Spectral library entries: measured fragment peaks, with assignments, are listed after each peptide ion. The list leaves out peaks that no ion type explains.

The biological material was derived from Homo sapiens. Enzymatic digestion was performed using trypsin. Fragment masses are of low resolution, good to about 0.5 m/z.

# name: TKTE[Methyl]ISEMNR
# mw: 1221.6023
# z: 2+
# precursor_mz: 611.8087
            peak_mz  relative abundance                 ion
              212.1                   2              b2-H2O
              230.1                  12                  b2
              313.1                   5              b3-H2O
              331.2                   4                  b3
              420.2                   7                  y3
              456.4                   3              b4-H2O
              474.4                   2                  b4
              549.3                   6                  y4
              561.6                   6                y9^2
              587.3                  16                  b5
              602.7                  75        parent-H2O^2
              636.3                  51                  y5
              637.3                  10          y5 isotope
              674.3                   2                  b6
              749.4                  23                  y6
              750.5                   5          y6 isotope
              803.4                   7                  b7
              804.6                   2          b7 isotope
              892.4                  36                  y7
              893.5                  16          y7 isotope
              993.4                 100                  y8
              994.5                  33          y8 isotope
Certainty: 0.90